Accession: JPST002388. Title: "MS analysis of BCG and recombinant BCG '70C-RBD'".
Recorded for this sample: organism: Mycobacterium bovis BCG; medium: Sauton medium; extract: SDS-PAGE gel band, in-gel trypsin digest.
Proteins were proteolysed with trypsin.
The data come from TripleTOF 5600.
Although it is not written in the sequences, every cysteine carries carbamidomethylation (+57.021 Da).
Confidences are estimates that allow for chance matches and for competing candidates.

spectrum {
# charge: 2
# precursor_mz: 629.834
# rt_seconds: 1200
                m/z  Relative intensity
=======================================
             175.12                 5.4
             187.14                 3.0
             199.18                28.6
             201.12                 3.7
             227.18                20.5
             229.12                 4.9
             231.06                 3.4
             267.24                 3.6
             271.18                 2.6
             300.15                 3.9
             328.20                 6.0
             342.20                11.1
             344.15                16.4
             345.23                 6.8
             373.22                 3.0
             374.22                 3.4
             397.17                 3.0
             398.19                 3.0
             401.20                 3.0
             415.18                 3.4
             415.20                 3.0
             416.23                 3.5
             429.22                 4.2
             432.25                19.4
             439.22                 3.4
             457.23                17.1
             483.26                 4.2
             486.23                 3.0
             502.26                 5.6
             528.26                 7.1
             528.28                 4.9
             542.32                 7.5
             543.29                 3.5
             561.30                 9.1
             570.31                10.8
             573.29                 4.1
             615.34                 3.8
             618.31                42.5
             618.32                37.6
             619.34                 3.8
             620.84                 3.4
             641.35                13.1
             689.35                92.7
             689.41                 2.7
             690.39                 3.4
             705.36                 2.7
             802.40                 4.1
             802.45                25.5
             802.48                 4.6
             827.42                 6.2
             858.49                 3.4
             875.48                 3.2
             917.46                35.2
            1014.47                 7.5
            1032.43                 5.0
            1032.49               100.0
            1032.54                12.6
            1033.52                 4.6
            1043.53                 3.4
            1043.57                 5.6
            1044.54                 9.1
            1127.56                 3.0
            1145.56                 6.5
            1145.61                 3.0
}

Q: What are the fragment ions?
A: y1 +R = 175.12, y3 +GL = 345.23, y4 +S = 432.25, y5 +E = 561.30, y6 +G = 618.32, y7 +A = 689.35, y8 +L = 802.45, y9 +D = 917.46, y10 +D = 1032.49, y11 +L = 1145.56, y11^2+ = 573.29, b2 +LL = 227.18, b3 +D = 342.20, b4 +D = 457.23, b5 +L = 570.31, b6 +A = 641.35, b8 +GE = 827.42, y2-17 = 271.18, y3-17 = 328.20, y5-18 = 543.29, y10-18 = 1014.47, y11-18 = 1127.56, b4-18 = 439.22, a2 = 199.18, a5 = 542.32, precursor-18^2+ = 620.84, int. LD-28 = 201.12, int. LD = 229.12, int. DD = 231.06, int. LDD = 344.15, int. DDLA = 415.18

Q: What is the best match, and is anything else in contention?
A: LLDDLAGESGLR (prob. 99%)
Likely also present: TLGEELLEPTR/2 at m/z 629.34, with y3 = 373.22, b4 = 401.20, y4 = 502.26, y5 = 615.34, y9 = 1043.53